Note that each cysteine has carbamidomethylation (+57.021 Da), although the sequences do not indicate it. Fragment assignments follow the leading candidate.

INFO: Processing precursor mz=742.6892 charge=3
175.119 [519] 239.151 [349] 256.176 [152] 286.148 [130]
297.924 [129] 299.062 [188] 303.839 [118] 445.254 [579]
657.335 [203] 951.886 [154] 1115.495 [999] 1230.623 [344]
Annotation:
175.12 y1 +R
445.25 y4 +AAQ
657.34 y6 +PD
1115.50 b11
286.15 y2-NH3
Ranking:
  SGTDESPRLGDGPGSRPDAAQR - 0.60
Observed mass: 2225.046 Da

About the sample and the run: Species in the dataset: Leishmania tarentolae and Trypanosoma cruzi cruzi. Proteins were proteolysed with trypsin. Recorded with HCD fragmentation (instrument: Q Exactive).